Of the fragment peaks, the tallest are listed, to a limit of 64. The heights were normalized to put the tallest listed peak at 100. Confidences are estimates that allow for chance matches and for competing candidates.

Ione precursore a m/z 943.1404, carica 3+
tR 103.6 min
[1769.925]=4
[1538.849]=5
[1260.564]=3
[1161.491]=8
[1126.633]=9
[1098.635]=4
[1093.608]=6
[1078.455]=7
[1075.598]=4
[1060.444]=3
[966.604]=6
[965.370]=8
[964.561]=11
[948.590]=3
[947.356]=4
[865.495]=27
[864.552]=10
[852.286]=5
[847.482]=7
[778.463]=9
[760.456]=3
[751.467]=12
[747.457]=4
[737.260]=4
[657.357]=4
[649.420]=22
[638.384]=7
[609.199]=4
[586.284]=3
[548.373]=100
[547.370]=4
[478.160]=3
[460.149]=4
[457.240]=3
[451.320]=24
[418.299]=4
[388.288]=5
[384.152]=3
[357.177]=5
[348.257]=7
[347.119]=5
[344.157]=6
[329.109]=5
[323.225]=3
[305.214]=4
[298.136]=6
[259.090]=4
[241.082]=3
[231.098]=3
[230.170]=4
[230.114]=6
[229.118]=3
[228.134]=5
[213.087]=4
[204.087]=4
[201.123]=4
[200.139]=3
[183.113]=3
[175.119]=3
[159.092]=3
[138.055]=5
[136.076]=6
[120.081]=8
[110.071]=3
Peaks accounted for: 451.320 (y1), 548.373 (y2), 649.420 (y3), 778.463 (y4), 865.495 (y5), 964.561 (y6), 1093.608 (y7), 347.119 (b4), 478.160 (b5), 609.199 (b6), 737.260 (b7), 852.286 (b8), 965.370 (b9), 1078.455 (b10), 760.456 (y4-H2O), 847.482 (y5-H2O), 1075.598 (y7-H2O), 329.109 (b4-H2O), 460.149 (b5-H2O), 947.356 (b9-H2O), 1060.444 (b10-H2O), 1161.491 (b11-H2O), 1260.564 (b12-H2O), 183.113 (int(TV-H2O)), 200.139 (int(NL-CO)), 201.123 (int(TV)), 213.087 (int(ET-H2O)), 228.134 (int(NL)), 229.118 (int(DL)), 230.114 (int(TQ)), 231.098 (int(ET)), 344.157 (int(TQN)), 357.177 (int(QDL)), 457.240 (int(TQNL)), 305.214 (cleaved tag)
Proposed peptides: {"DSGSMMQDLLTVTQNLEVSETPK(+304.21)": 0.99}
Modifications: a TMTpro tag on K23
Molecular formula: C112[13C]7H200N28[15N]2O44S2
Theoretical neutral mass: 2826.3952 Da
Error: +1.5 ppm
Share of listed intensity explained: 69%
Protein: Melanoma-associated antigen D1 (Maged2, A0A0G2K8U1)
Species: Rattus norvegicus

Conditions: Sample source (organism): Rattus norvegicus. Sample conditions: material: hippocampus; time: young adult (8 weeks old at start); tmt mix: ethanol gavage and water gavage rats; fraction: 19. Digest: trypsin. Instrument | Q Exactive HF.